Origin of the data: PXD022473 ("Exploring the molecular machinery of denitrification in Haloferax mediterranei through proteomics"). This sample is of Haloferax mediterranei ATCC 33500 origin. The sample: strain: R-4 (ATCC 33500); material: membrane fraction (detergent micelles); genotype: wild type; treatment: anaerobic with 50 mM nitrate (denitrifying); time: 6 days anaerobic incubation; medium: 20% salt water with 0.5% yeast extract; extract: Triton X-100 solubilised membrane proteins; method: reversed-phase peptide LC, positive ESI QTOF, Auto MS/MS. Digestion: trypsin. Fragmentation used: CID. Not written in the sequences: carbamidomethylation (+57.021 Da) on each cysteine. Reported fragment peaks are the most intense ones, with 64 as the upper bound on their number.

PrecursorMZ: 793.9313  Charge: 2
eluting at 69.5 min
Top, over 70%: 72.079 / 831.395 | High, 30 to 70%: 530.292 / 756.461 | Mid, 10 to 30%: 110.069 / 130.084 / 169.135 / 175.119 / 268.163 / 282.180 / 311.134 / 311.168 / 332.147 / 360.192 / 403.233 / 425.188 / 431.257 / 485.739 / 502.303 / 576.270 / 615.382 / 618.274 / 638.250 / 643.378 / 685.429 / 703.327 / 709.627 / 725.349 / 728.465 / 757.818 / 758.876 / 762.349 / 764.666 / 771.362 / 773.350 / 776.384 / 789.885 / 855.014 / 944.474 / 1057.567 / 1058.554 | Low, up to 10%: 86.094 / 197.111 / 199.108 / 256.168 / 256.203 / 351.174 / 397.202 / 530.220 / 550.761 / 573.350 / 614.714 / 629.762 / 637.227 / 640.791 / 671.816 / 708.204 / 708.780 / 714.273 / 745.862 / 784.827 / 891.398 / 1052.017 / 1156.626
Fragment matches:
72.079: imm. V
86.094: imm. L/I
175.119: y1
199.108: internal-PT
268.163: b3
360.192: y3
502.303: a5
530.292: b5
576.270: y5
615.382: a6
643.378: b6
685.429: internal-PVYVLL
728.465: a7
756.461: b7
831.395: y8
944.474: y9
1057.567: y10
1156.626: y11
Top candidate: APVYVLLPTGESANR (near certain, 99%)
Formula: C71H115N19O22
Calculated mass: 1585.8464 Da
Mass error: +1.0 ppm
Share of listed intensity explained: 49%
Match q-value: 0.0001
Taxon: Haloferax mediterranei
Measured neutral mass: 1585.848 Da
Residues the ladder does not order: A1-V3, P8-G10, E11-S12, A13-N14